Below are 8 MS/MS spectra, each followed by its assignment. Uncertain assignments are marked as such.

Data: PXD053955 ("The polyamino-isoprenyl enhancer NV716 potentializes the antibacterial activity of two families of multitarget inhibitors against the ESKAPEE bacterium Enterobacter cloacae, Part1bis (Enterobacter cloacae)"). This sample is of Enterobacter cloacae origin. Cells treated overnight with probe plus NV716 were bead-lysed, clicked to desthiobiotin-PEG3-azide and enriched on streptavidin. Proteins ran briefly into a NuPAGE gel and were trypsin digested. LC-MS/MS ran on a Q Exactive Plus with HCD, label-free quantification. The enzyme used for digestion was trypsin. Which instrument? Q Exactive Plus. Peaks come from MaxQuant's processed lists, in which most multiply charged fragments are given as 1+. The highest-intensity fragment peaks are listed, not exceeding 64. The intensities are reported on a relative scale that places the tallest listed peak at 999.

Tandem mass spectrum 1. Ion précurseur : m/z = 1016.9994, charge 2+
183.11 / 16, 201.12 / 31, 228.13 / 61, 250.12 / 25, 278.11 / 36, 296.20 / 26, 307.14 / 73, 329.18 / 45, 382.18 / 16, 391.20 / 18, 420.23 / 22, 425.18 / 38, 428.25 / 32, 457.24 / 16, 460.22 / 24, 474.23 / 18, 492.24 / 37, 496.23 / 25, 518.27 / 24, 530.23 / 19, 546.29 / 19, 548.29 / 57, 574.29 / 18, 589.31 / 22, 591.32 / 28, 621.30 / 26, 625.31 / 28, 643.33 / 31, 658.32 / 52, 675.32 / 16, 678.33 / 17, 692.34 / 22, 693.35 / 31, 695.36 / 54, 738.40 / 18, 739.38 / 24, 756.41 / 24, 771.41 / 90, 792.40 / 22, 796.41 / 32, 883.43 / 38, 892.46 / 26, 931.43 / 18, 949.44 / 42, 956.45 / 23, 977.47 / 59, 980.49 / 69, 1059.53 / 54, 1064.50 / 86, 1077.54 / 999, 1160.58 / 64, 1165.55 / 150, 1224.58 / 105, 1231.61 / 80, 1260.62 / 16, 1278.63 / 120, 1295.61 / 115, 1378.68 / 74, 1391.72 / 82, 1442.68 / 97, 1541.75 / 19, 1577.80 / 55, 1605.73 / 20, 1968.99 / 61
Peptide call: VTINYFAM[+15.9949]PPSTFGAIC[+57.0215]K - 99%
Mods: oxidation on M8 and carbamidomethylation on C17
Elemental formula: C93H141N21O26S2
Monoisotopic mass: 2031.9798 Da
Bond coverage: 13 of 17
Measured neutral mass: 2031.984 Da
Residues whose order the peaks leave open: V1-T2, I3-N4, G14-A15, C17-K18
What each peak is:
183.11 / 16 [b(2)-H2O], 201.12 / 31 [b(2)], 228.13 / 61 [internal IN], 250.12 / 25 [internal NY-CO], 278.11 / 36 [internal NY], 296.20 / 26 [b(3)-H2O], 307.14 / 73 [y(2)], 329.18 / 45 [internal TIN], 382.18 / 16 [internal YFA], 391.20 / 18 [internal INY], 420.23 / 22 [y(3)], 425.18 / 38 [internal NYF], 428.25 / 32 [b(4)], 457.24 / 16 [none], 460.22 / 24 [none], 474.23 / 18 [y(4)-NH3], 492.24 / 37 [internal TINY], 496.23 / 25 [none], 518.27 / 24 [none], 530.23 / 19 [none], 546.29 / 19 [none], 548.29 / 57 [y(5)], 574.29 / 18 [b(5)-NH3], 589.31 / 22 [none], 591.32 / 28 [b(5)], 621.30 / 26 [none], 625.31 / 28 [none], 643.33 / 31 [none], 658.32 / 52 [none], 675.32 / 16 [none], 678.33 / 17 [y(6)-NH3], 692.34 / 22 [none], 693.35 / 31 [none], 695.36 / 54 [y(6)], 738.40 / 18 [none], 739.38 / 24 [none], 756.41 / 24 [none], 771.41 / 90 [none], 792.40 / 22 [b(7)-NH3], 796.41 / 32 [y(7)], 883.43 / 38 [y(8)], 892.46 / 26 [b(8)-CH4SO], 931.43 / 18 [none], 949.44 / 42 [none], 956.45 / 23 [b(8)], 977.47 / 59 [none], 980.49 / 69 [y(9)], 1059.53 / 54 [y(10)-H2O], 1064.50 / 86 [none], 1077.54 / 999 [y(10)], 1160.58 / 64 [y(11)-CH4SO], 1165.55 / 150 [none], 1224.58 / 105 [y(11)], 1231.61 / 80 [y(12)-CH4SO], 1260.62 / 16 [none], 1278.63 / 120 [none], 1295.61 / 115 [y(12)], 1378.68 / 74 [y(13)-CH4SO], 1391.72 / 82 [none], 1442.68 / 97 [y(13)], 1541.75 / 19 [y(14)-CH4SO], 1577.80 / 55 [none], 1605.73 / 20 [y(14)], 1968.99 / 61 [none]

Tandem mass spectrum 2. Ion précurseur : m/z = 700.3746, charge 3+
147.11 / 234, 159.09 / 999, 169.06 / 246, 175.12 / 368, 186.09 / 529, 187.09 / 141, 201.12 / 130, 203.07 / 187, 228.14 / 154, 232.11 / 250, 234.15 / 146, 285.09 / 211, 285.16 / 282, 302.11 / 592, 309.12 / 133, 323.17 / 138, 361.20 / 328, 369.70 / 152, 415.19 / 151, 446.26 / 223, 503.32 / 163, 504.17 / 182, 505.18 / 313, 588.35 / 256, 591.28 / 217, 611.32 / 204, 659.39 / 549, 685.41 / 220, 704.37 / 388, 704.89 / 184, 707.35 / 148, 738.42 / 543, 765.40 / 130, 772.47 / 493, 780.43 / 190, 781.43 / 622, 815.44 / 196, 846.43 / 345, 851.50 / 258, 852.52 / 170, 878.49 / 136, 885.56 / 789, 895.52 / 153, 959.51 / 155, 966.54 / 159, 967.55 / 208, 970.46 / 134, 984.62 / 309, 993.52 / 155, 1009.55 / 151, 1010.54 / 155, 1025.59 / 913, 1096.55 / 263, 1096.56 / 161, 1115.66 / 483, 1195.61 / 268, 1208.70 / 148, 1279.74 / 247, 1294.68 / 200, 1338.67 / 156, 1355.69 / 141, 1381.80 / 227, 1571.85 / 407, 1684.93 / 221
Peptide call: ANASAIYEAAEGHVLVGVLSK - 99%
Mods: none
Elemental formula: C93H151N25O30
Monoisotopic mass: 2098.1059 Da
Bond coverage: 10 of 20
Measured neutral mass: 2098.102 Da
Residues whose order the peaks leave open: A1-N2, A3-S4, A10-V16, G17-L19
What each peak is:
147.11 / 234 [y(1)], 159.09 / 999 [none], 169.06 / 246 [b(2)-NH3], 175.12 / 368 [none], 186.09 / 529 [b(2)], 187.09 / 141 [none], 201.12 / 130 [none], 203.07 / 187 [none], 228.14 / 154 [none], 232.11 / 250 [none], 234.15 / 146 [y(2)], 285.09 / 211 [none], 285.16 / 282 [none], 302.11 / 592 [none], 309.12 / 133 [none], 323.17 / 138 [none], 361.20 / 328 [none], 369.70 / 152 [none], 415.19 / 151 [b(5)], 446.26 / 223 [none], 503.32 / 163 [y(5)], 504.17 / 182 [none], 505.18 / 313 [none], 588.35 / 256 [none], 591.28 / 217 [none], 611.32 / 204 [none], 659.39 / 549 [none], 685.41 / 220 [none], 704.37 / 388 [none], 704.89 / 184 [y(14) 2+], 707.35 / 148 [none], 738.42 / 543 [none], 765.40 / 130 [none], 772.47 / 493 [none], 780.43 / 190 [none], 781.43 / 622 [none], 815.44 / 196 [none], 846.43 / 345 [none], 851.50 / 258 [none], 852.52 / 170 [none], 878.49 / 136 [y(17) 2+], 885.56 / 789 [none], 895.52 / 153 [none], 959.51 / 155 [none], 966.54 / 159 [none], 967.55 / 208 [none], 970.46 / 134 [none], 984.62 / 309 [none], 993.52 / 155 [none], 1009.55 / 151 [none], 1010.54 / 155 [none], 1025.59 / 913 [none], 1096.55 / 263 [none], 1096.56 / 161 [none], 1115.66 / 483 [none], 1195.61 / 268 [none], 1208.70 / 148 [y(12)], 1279.74 / 247 [y(13)], 1294.68 / 200 [none], 1338.67 / 156 [none], 1355.69 / 141 [none], 1381.80 / 227 [none], 1571.85 / 407 [y(15)], 1684.93 / 221 [y(16)]

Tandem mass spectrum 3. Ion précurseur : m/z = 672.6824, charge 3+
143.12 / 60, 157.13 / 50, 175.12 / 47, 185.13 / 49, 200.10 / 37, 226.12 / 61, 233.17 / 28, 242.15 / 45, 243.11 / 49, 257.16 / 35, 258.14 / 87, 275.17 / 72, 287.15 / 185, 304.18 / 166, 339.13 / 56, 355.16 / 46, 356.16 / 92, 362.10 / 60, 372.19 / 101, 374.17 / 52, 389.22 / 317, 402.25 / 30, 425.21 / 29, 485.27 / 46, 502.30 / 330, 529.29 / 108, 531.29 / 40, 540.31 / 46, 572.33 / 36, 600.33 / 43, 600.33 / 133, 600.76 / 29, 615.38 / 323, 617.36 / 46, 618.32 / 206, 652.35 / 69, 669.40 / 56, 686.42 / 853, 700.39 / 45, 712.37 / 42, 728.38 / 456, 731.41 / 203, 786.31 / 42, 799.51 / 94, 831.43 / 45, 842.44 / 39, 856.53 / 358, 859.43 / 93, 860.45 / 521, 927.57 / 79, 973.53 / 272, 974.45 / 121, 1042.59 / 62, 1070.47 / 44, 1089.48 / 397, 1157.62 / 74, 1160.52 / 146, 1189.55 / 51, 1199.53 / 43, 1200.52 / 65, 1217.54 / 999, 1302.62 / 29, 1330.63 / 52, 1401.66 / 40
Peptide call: FRPQAQMDDAGIALLNQK - 99%
Mods: none
Elemental formula: C87H142N26O27S
Monoisotopic mass: 2015.0258 Da
Bond coverage: 14 of 17
Measured neutral mass: 2015.025 Da
Residues whose order the peaks leave open: F1-R2, P3-Q4, Q17-K18
What each peak is:
143.12 / 60 [none], 157.13 / 50 [internal IA-CO], 175.12 / 47 [none], 185.13 / 49 [internal IA], 200.10 / 37 [internal QA], 226.12 / 61 [internal PQ], 233.17 / 28 [none], 242.15 / 45 [internal AGI], 243.11 / 49 [internal NQ], 257.16 / 35 [y(2)-H2O], 258.14 / 87 [y(2)-NH3], 275.17 / 72 [y(2)], 287.15 / 185 [b(2)-NH3], 304.18 / 166 [b(2)], 339.13 / 56 [none], 355.16 / 46 [none], 356.16 / 92 [none], 362.10 / 60 [internal MDD], 372.19 / 101 [y(3)-NH3], 374.17 / 52 [none], 389.22 / 317 [y(3)], 402.25 / 30 [none], 425.21 / 29 [internal PQAQ], 485.27 / 46 [y(4)-NH3], 502.30 / 330 [y(4)], 529.29 / 108 [b(4)], 531.29 / 40 [none], 540.31 / 46 [none], 572.33 / 36 [a(5)], 600.33 / 43 [b(5)], 600.33 / 133 [none], 600.76 / 29 [b(11)-NH3 2+], 615.38 / 323 [y(5)], 617.36 / 46 [none], 618.32 / 206 [none], 652.35 / 69 [none], 669.40 / 56 [y(6)-NH3], 686.42 / 853 [y(6)], 700.39 / 45 [a(6)], 712.37 / 42 [none], 728.38 / 456 [b(6)], 731.41 / 203 [none], 786.31 / 42 [none], 799.51 / 94 [y(7)], 831.43 / 45 [a(7)], 842.44 / 39 [none], 856.53 / 358 [y(8)], 859.43 / 93 [b(7)], 860.45 / 521 [none], 927.57 / 79 [y(9)], 973.53 / 272 [none], 974.45 / 121 [b(8)], 1042.59 / 62 [y(10)], 1070.47 / 44 [none], 1089.48 / 397 [b(9)], 1157.62 / 74 [y(11)], 1160.52 / 146 [b(10)], 1189.55 / 51 [a(11)], 1199.53 / 43 [b(11)-H2O], 1200.52 / 65 [b(11)-NH3], 1217.54 / 999 [b(11)], 1302.62 / 29 [a(12)], 1330.63 / 52 [b(12)], 1401.66 / 40 [b(13)]

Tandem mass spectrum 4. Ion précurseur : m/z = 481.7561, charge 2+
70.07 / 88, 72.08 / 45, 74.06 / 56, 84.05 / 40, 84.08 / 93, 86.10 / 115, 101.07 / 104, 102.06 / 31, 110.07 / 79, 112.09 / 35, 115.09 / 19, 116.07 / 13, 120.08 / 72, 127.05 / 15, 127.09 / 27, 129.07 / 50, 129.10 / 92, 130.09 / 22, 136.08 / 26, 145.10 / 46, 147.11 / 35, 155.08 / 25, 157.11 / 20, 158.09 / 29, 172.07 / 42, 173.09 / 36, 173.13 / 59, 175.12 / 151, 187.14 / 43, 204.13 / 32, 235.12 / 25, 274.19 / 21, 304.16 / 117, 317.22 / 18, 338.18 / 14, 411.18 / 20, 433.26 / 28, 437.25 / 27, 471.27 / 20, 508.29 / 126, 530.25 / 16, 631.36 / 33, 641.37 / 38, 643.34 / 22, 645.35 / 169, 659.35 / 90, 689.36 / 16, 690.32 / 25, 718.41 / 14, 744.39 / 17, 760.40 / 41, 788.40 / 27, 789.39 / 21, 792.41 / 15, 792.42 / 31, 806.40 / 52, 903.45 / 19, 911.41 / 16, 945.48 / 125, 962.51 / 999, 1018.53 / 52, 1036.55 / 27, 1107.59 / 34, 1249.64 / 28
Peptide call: RYLPEER - 98%
Mods: none
Elemental formula: C42H67N13O13
Monoisotopic mass: 961.4981 Da
Bond coverage: 5 of 6
Measured neutral mass: 961.498 Da
Residues whose order the peaks leave open: P4-E5
What each peak is:
70.07 / 88 [Imm-P], 72.08 / 45 [none], 74.06 / 56 [none], 84.05 / 40 [Imm-E-H2O], 84.08 / 93 [none], 86.10 / 115 [Imm-L/I], 101.07 / 104 [none], 102.06 / 31 [Imm-E], 110.07 / 79 [none], 112.09 / 35 [Imm-R-NH3], 115.09 / 19 [none], 116.07 / 13 [none], 120.08 / 72 [none], 127.05 / 15 [none], 127.09 / 27 [none], 129.07 / 50 [none], 129.10 / 92 [none], 130.09 / 22 [none], 136.08 / 26 [Imm-Y], 145.10 / 46 [none], 147.11 / 35 [none], 155.08 / 25 [none], 157.11 / 20 [y(1)-H2O], 158.09 / 29 [y(1)-NH3], 172.07 / 42 [none], 173.09 / 36 [none], 173.13 / 59 [none], 175.12 / 151 [y(1)], 187.14 / 43 [none], 204.13 / 32 [none], 235.12 / 25 [none], 274.19 / 21 [none], 304.16 / 117 [y(2)], 317.22 / 18 [none], 338.18 / 14 [none], 411.18 / 20 [none], 433.26 / 28 [b(3)], 437.25 / 27 [none], 471.27 / 20 [none], 508.29 / 126 [none], 530.25 / 16 [y(4)], 631.36 / 33 [a(5)], 641.37 / 38 [none], 643.34 / 22 [y(5)], 645.35 / 169 [none], 659.35 / 90 [b(5)], 689.36 / 16 [none], 690.32 / 25 [none], 718.41 / 14 [none], 744.39 / 17 [none], 760.40 / 41 [a(6)], 788.40 / 27 [b(6)], 789.39 / 21 [y(6)-NH3], 792.41 / 15 [none], 792.42 / 31 [none], 806.40 / 52 [y(6)], 903.45 / 19 [none], 911.41 / 16 [none], 945.48 / 125 [none], 962.51 / 999 [parent], 1018.53 / 52 [none], 1036.55 / 27 [none], 1107.59 / 34 [none], 1249.64 / 28 [none]

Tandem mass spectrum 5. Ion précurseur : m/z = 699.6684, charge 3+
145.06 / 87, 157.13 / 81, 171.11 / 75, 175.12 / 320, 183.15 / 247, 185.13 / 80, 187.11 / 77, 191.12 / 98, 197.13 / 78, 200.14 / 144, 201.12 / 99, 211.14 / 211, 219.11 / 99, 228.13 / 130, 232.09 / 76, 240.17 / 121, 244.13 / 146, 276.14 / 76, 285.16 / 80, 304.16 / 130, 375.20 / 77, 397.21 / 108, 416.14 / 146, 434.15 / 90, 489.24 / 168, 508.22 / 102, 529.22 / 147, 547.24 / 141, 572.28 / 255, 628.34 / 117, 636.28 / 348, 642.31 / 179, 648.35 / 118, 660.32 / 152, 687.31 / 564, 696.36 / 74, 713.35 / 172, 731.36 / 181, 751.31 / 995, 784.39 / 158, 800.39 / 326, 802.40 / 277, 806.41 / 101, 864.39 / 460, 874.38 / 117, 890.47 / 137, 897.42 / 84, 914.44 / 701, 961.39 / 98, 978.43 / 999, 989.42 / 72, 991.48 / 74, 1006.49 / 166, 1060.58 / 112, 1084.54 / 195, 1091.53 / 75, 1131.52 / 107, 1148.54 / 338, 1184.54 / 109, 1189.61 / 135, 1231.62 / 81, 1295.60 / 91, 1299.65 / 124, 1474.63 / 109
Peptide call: SGSSDLLAAFGINLDM[+15.9949]NAER - 99%
Mods: oxidation on M16
Elemental formula: C87H141N25O33S
Monoisotopic mass: 2095.9844 Da
Bond coverage: 17 of 19
Protein match: Anthranilate phosphoribosyltransferase (trpD, A0A3R8Z0A7)
Protein's organism: Enterobacter cloacae
Measured neutral mass: 2095.983 Da
Residues whose order the peaks leave open: S1-G2, S4-D5
What each peak is:
145.06 / 87 [b(2)], 157.13 / 81 [internal LA-CO], 171.11 / 75 [internal GI], 175.12 / 320 [y(1)], 183.15 / 247 [none], 185.13 / 80 [internal LA], 187.11 / 77 [none], 191.12 / 98 [internal AF-CO], 197.13 / 78 [none], 200.14 / 144 [internal IN-CO], 201.12 / 99 [none], 211.14 / 211 [none], 219.11 / 99 [internal AF], 228.13 / 130 [internal IN], 232.09 / 76 [b(3)], 240.17 / 121 [none], 244.13 / 146 [none], 276.14 / 76 [internal AFG], 285.16 / 80 [internal GIN], 304.16 / 130 [y(2)], 375.20 / 77 [y(3)], 397.21 / 108 [none], 416.14 / 146 [b(5)-H2O], 434.15 / 90 [b(5)], 489.24 / 168 [y(4)], 508.22 / 102 [none], 529.22 / 147 [b(6)-H2O], 547.24 / 141 [b(6)], 572.28 / 255 [y(5)-CH4SO], 628.34 / 117 [none], 636.28 / 348 [y(5)], 642.31 / 179 [b(7)-H2O], 648.35 / 118 [none], 660.32 / 152 [b(7)], 687.31 / 564 [y(6)-CH4SO], 696.36 / 74 [none], 713.35 / 172 [b(8)-H2O], 731.36 / 181 [b(8)], 751.31 / 995 [y(6)], 784.39 / 158 [b(9)-H2O], 800.39 / 326 [y(7)-CH4SO], 802.40 / 277 [b(9)], 806.41 / 101 [none], 864.39 / 460 [y(7)], 874.38 / 117 [none], 890.47 / 137 [none], 897.42 / 84 [none], 914.44 / 701 [y(8)-CH4SO], 961.39 / 98 [none], 978.43 / 999 [y(8)], 989.42 / 72 [none], 991.48 / 74 [none], 1006.49 / 166 [b(11)], 1060.58 / 112 [none], 1084.54 / 195 [y(10)-CH4SO], 1091.53 / 75 [none], 1131.52 / 107 [y(10)-NH3], 1148.54 / 338 [y(10)], 1184.54 / 109 [none], 1189.61 / 135 [none], 1231.62 / 81 [y(11)-CH4SO], 1295.60 / 91 [y(11)], 1299.65 / 124 [none], 1474.63 / 109 [none]

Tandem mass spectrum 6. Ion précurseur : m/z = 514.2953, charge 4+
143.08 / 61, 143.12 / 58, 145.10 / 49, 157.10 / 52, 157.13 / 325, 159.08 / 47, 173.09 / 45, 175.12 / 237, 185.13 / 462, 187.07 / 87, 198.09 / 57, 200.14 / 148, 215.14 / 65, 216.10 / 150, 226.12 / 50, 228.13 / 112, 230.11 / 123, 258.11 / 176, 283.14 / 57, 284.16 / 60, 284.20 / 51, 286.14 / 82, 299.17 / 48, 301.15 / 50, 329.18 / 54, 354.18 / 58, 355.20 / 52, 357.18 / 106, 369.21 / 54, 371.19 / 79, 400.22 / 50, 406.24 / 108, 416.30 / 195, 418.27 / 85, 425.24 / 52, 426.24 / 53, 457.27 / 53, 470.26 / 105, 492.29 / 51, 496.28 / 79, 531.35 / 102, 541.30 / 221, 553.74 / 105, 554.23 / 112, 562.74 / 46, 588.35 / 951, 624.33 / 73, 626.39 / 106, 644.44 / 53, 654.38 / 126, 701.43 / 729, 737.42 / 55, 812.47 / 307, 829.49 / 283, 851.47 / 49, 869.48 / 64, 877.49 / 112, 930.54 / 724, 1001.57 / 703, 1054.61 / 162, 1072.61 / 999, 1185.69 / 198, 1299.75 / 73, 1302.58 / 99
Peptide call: LAVGEALTNIAATQIGDIKR - 99%
Mods: none
Elemental formula: C89H156N26O29
Monoisotopic mass: 2053.1532 Da
Bond coverage: 15 of 19
Measured neutral mass: 2053.152 Da
Residues whose order the peaks leave open: L1-A2, G4-E5, G16-D17, I18-K19
What each peak is:
143.08 / 61 [internal AA], 143.12 / 58 [none], 145.10 / 49 [internal AT-CO], 157.10 / 52 [internal VG], 157.13 / 325 [a(2)], 159.08 / 47 [internal GE-CO], 173.09 / 45 [internal AT], 175.12 / 237 [y(1)], 185.13 / 462 [b(2)], 187.07 / 87 [internal GE], 198.09 / 57 [internal TN-H2O], 200.14 / 148 [y(3)-NH3 2+], 215.14 / 65 [internal LT], 216.10 / 150 [internal TN], 226.12 / 50 [none], 228.13 / 112 [internal NI], 230.11 / 123 [internal TQ], 258.11 / 176 [internal GEA], 283.14 / 57 [internal ATQ-H2O], 284.16 / 60 [none], 284.20 / 51 [b(3)], 286.14 / 82 [internal VGE], 299.17 / 48 [internal NIA], 301.15 / 50 [internal ATQ], 329.18 / 54 [internal LTN], 354.18 / 58 [none], 355.20 / 52 [none], 357.18 / 106 [internal AVGE], 369.21 / 54 [none], 371.19 / 79 [internal GEAL], 400.22 / 50 [internal ALTN], 406.24 / 108 [y(7)-H2O 2+], 416.30 / 195 [y(3)], 418.27 / 85 [none], 425.24 / 52 [none], 426.24 / 53 [none], 457.27 / 53 [none], 470.26 / 105 [b(5)], 492.29 / 51 [y(9)-H2O 2+], 496.28 / 79 [none], 531.35 / 102 [none], 541.30 / 221 [b(6)], 553.74 / 105 [none], 554.23 / 112 [none], 562.74 / 46 [none], 588.35 / 951 [y(5)], 624.33 / 73 [none], 626.39 / 106 [a(7)], 644.44 / 53 [none], 654.38 / 126 [b(7)], 701.43 / 729 [y(6)], 737.42 / 55 [b(8)-H2O], 812.47 / 307 [y(7)-NH3], 829.49 / 283 [y(7)], 851.47 / 49 [b(9)-H2O], 869.48 / 64 [b(9)], 877.49 / 112 [none], 930.54 / 724 [y(8)], 1001.57 / 703 [y(9)], 1054.61 / 162 [y(10)-H2O], 1072.61 / 999 [y(10)], 1185.69 / 198 [y(11)], 1299.75 / 73 [y(12)], 1302.58 / 99 [none]

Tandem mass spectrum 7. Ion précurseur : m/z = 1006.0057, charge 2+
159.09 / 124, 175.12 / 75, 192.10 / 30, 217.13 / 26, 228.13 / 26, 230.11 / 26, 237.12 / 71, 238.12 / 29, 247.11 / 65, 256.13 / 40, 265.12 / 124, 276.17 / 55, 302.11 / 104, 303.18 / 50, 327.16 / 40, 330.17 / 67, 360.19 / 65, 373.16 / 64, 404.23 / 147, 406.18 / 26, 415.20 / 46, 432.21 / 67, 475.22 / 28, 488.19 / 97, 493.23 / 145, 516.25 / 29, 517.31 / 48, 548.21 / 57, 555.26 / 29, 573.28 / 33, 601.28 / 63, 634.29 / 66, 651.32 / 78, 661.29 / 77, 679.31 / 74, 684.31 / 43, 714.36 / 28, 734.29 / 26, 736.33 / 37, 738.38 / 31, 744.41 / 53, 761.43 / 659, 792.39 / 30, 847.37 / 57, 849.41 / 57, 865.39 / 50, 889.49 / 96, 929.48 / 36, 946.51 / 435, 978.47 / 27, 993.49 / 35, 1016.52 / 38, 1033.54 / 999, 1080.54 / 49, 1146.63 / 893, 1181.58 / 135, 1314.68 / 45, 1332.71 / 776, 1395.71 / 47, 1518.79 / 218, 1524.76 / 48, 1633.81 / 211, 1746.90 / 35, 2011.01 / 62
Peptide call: YTIDWWLSGQPFLTQR - 50% or YTLDWWLSGQPFLTQR - 50%
Measured neutral mass: 2009.997 Da
What each peak is for the first candidate:
159.09 / 124 [none], 175.12 / 75 [none], 192.10 / 30 [none], 217.13 / 26 [none], 228.13 / 26 [none], 230.11 / 26 [internal TQ], 237.12 / 71 [a(2)], 238.12 / 29 [none], 247.11 / 65 [b(2)-H2O], 256.13 / 40 [none], 265.12 / 124 [b(2)], 276.17 / 55 [none], 302.11 / 104 [internal DW], 303.18 / 50 [y(2)], 327.16 / 40 [none], 330.17 / 67 [internal TID], 360.19 / 65 [b(3)-H2O], 373.16 / 64 [internal WW], 404.23 / 147 [y(3)], 406.18 / 26 [none], 415.20 / 46 [internal IDW], 432.21 / 67 [none], 475.22 / 28 [b(4)-H2O], 488.19 / 97 [internal DWW], 493.23 / 145 [b(4)], 516.25 / 29 [internal TIDW], 517.31 / 48 [y(4)], 548.21 / 57 [none], 555.26 / 29 [none], 573.28 / 33 [internal WWLS], 601.28 / 63 [internal IDWW], 634.29 / 66 [none], 651.32 / 78 [a(5)], 661.29 / 77 [b(5)-H2O], 679.31 / 74 [b(5)], 684.31 / 43 [none], 714.36 / 28 [none], 734.29 / 26 [none], 736.33 / 37 [none], 738.38 / 31 [none], 744.41 / 53 [y(6)-NH3], 761.43 / 659 [y(6)], 792.39 / 30 [none], 847.37 / 57 [b(6)-H2O], 849.41 / 57 [none], 865.39 / 50 [b(6)], 889.49 / 96 [y(7)], 929.48 / 36 [y(8)-NH3], 946.51 / 435 [y(8)], 978.47 / 27 [b(7)], 993.49 / 35 [none], 1016.52 / 38 [y(9)-NH3], 1033.54 / 999 [y(9)], 1080.54 / 49 [none], 1146.63 / 893 [y(10)], 1181.58 / 135 [none], 1314.68 / 45 [none], 1332.71 / 776 [y(11)], 1395.71 / 47 [none], 1518.79 / 218 [y(12)], 1524.76 / 48 [none], 1633.81 / 211 [y(13)], 1746.90 / 35 [y(14)], 2011.01 / 62 [parent]

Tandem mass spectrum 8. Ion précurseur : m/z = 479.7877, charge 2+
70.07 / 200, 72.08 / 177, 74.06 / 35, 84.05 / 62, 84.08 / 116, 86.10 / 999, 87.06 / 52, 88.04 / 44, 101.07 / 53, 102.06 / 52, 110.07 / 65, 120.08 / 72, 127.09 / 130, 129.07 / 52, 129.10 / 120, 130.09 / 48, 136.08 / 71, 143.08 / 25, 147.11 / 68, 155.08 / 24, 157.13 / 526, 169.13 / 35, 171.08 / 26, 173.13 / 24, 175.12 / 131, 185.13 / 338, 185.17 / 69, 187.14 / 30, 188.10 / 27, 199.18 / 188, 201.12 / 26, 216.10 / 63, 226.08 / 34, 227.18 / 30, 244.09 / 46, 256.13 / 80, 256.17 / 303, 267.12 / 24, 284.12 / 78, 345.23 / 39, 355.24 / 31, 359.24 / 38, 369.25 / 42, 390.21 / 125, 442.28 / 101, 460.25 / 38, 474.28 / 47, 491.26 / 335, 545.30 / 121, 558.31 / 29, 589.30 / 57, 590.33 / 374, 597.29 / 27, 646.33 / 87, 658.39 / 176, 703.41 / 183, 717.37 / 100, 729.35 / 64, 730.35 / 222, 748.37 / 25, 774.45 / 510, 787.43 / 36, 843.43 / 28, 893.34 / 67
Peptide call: AIALVTGASR - 99%
Mods: none
Elemental formula: C41H75N13O13
Monoisotopic mass: 957.5607 Da
Bond coverage: 6 of 9
Measured neutral mass: 957.561 Da
Residues whose order the peaks leave open: A1-I2, G7-S9
What each peak is:
70.07 / 200 [none], 72.08 / 177 [Imm-V], 74.06 / 35 [Imm-T], 84.05 / 62 [none], 84.08 / 116 [none], 86.10 / 999 [Imm-L/I], 87.06 / 52 [none], 88.04 / 44 [none], 101.07 / 53 [internal GA-CO], 102.06 / 52 [none], 110.07 / 65 [none], 120.08 / 72 [none], 127.09 / 130 [none], 129.07 / 52 [internal GA], 129.10 / 120 [none], 130.09 / 48 [none], 136.08 / 71 [none], 143.08 / 25 [none], 147.11 / 68 [none], 155.08 / 24 [none], 157.13 / 526 [a(2)], 169.13 / 35 [none], 171.08 / 26 [none], 173.13 / 24 [internal VT-CO], 175.12 / 131 [y(1)], 185.13 / 338 [b(2)], 185.17 / 69 [none], 187.14 / 30 [none], 188.10 / 27 [none], 199.18 / 188 [none], 201.12 / 26 [internal VT], 216.10 / 63 [internal GAS], 226.08 / 34 [none], 227.18 / 30 [none], 244.09 / 46 [none], 256.13 / 80 [none], 256.17 / 303 [b(3)], 267.12 / 24 [none], 284.12 / 78 [none], 345.23 / 39 [none], 355.24 / 31 [none], 359.24 / 38 [none], 369.25 / 42 [b(4)], 390.21 / 125 [y(4)], 442.28 / 101 [none], 460.25 / 38 [none], 474.28 / 47 [none], 491.26 / 335 [y(5)], 545.30 / 121 [none], 558.31 / 29 [none], 589.30 / 57 [none], 590.33 / 374 [y(6)], 597.29 / 27 [none], 646.33 / 87 [none], 658.39 / 176 [none], 703.41 / 183 [y(7)], 717.37 / 100 [none], 729.35 / 64 [none], 730.35 / 222 [none], 748.37 / 25 [none], 774.45 / 510 [y(8)], 787.43 / 36 [none], 843.43 / 28 [none], 893.34 / 67 [none]